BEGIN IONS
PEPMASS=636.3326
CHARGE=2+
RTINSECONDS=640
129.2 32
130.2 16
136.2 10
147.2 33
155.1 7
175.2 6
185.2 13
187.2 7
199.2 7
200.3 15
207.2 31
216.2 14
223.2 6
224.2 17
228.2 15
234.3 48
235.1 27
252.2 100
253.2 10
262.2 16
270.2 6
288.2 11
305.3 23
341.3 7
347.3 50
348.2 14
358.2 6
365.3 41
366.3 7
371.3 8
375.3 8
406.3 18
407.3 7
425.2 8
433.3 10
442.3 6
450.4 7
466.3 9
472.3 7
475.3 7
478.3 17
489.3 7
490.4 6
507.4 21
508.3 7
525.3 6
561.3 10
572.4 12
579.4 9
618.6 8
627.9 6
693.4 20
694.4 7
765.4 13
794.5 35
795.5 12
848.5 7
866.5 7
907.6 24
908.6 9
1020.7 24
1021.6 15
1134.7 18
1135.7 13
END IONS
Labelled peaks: y(1) at 147.2, y(2) at 234.3, y(3) at 305.3, y(4) at 406.3, y(5) at 507.4, y(7) at 693.4, y(8) at 794.5, y(9) at 907.6, y(10) at 1020.7, y(11) at 1134.7, b(2) at 252.2, b(3) at 365.3, b(4) at 478.3, b(5) at 579.4, b(7) at 765.4, b(8) at 866.5, y(1)-18 at 129.2, y(2)-18 at 216.2, y(3)-17 at 288.2, y(5)-18 at 489.3, b(5)-18 at 561.3, b(8)-18 at 848.5, a(2) at 224.2, a(4) at 450.4, b(3)-18 or y(7)^2 at 347.3, b(3) M+1 at 366.3, y(4) M+1 at 407.3, y(5) M+1 at 508.3, y(7) M+1 at 694.4, y(8) M+1 at 795.5, y(9) M+1 at 908.6, y(11) M+1 at 1135.7
Call: HNLLTGETTASK (0.99)
Matched intensity: 67%
Bond coverage: 10 of 11
Taxon: Apis mellifera
Measured neutral mass: 1270.651 Da
Order not fixed by the main ion series: G6-E7

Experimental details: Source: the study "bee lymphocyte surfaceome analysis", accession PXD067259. This sample is of Apis mellifera origin. The sample: material: hemocytes; extract: cell-surface tryptic shaving peptides. Protein cleavage by trypsin. For these measurements the instrument was Orbitrap Exploris 240 and fragmentation was done by HCD. Fragment m/z values are accurate only to about 0.5.